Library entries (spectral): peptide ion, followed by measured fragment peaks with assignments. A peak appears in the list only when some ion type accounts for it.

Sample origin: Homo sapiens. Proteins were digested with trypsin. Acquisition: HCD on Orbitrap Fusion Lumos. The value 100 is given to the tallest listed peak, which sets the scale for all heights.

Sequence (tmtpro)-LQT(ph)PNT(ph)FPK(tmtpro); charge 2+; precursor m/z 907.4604
305.214 18 intact tag
390.303 16 a(1)+
418.298 44 b(1)+
451.320 21 y(1)+
546.356 33 b(2)+
548.372 97 y(2)+
629.393 100 b(3)-H3PO4+
695.441 26 y(3)+
778.477 22 y(4)-H3PO4+
989.573 32 y(6)-H3PO4+
Est. probability: 0.99

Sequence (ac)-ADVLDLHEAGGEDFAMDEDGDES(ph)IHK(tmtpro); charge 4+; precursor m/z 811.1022
120.080 100 F immonium
229.081 17 b(2)+
294.693 16 y(2)++
300.154 21 a(3)+
328.149 49 b(3)+
450.266 18 y(5)-H3PO4++
451.319 80 y(1)+
536.290 32 y(7)-H3PO4++
585.279 14 y(7)++
588.378 60 y(2)+
593.804 25 y(8)-H3PO4++
658.325 21 y(9)-H3PO4++
715.838 57 y(10)-H3PO4++
764.827 18 y(10)++
781.358 49 y(11)-H3PO4++
806.402 14 b(7)+
816.876 25 y(12)-H3PO4++
830.346 12 y(11)++
830.848 16 y(11)++ iso1
935.444 27 b(8)+
1006.481 31 b(9)+
1063.503 15 b(10)+
1364.592 74 b(13)+
Est. probability: 0.99

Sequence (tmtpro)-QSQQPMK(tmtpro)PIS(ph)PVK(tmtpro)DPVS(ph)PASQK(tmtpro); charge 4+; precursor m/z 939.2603
305.214 12 intact tag
433.273 14 b(1)+
451.320 19 y(1)+
648.363 12 b(3)+
666.410 22 y(3)+
718.912 100 b(7)++
744.457 14 internal-PVK(tmtpro)D
776.421 45 b(4)+
823.982 23 b(9)++
834.499 82 y(5)+
853.138 48 b(14)+++
858.490 68 b(10)-H3PO4++
903.520 17 y(6)-H3PO4+
914.764 75 p-H3PO4++++
915.014 83 p-H3PO4++++ iso1
922.048 36 y(12)-H3PO4++
971.037 13 y(12)++
1004.514 11 b(6)+
1005.542 11 b(12)++
1099.640 72 y(8)-H3PO4+
1110.621 18 y(15)-H3PO4++
1197.618 24 y(8)+
1230.213 12 b(14)-H3PO4++
1436.815 14 b(7)+
Est. probability: 0.99